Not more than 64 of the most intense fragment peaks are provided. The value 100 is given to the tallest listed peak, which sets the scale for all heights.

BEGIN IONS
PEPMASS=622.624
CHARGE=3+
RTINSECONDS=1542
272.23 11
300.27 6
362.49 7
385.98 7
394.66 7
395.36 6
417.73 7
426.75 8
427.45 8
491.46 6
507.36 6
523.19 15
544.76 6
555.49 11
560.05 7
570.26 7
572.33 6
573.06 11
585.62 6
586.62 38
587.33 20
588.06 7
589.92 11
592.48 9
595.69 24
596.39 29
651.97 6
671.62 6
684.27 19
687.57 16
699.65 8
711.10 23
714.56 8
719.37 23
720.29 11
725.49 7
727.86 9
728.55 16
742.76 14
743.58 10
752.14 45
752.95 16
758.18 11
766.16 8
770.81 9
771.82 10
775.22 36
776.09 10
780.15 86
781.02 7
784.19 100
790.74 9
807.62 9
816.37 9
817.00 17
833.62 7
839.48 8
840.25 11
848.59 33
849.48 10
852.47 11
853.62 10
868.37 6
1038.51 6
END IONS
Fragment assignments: 784.19 is y14++ | 848.59 is y15++ | 719.37 is y13++ | 684.27 is y12++ | 523.19 is y14+++ | 852.47 is y7 | 555.49 is y10++ | 272.23 is a2 | 426.75 is y7++ | 507.36 is y4 | 300.27 is b2 | 572.33 is b10++ | 1038.51 is y9
Call: [+57.0215]-LEEAEKAADESERGM[+15.9949]K (prob. 70%)

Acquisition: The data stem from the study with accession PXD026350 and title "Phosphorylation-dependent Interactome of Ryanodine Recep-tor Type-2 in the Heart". The sample was sourced from Mus musculus. Sample conditions: material: heart ventricle lysate; treatment: no antibody (beads only). Proteins were proteolysed with trypsin. MS2 spectra: CID, acquired on LTQ Orbitrap Discovery. Fragments were measured at unit resolution, so match them within 0.5 m/z.